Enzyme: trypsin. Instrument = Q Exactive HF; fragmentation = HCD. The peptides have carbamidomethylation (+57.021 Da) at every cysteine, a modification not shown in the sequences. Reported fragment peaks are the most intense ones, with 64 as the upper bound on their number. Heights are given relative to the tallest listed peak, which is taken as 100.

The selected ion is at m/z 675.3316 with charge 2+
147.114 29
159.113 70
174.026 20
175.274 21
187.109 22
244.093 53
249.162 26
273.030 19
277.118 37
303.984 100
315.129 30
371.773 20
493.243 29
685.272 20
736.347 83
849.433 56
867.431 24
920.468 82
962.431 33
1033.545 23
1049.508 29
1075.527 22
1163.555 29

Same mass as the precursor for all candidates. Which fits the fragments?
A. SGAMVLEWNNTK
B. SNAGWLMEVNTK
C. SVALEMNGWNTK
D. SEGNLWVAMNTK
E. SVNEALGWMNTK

E

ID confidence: 99%
What each peak is: [(147.114, "y1"), (159.113, "a2"), (187.109, "b2"), (244.093, "int. NE"), (315.129, "int. NEA"), (493.243, "y4"), (736.347, "y6"), (849.433, "y7"), (920.468, "y8"), (1049.508, "y9"), (1163.555, "y10")]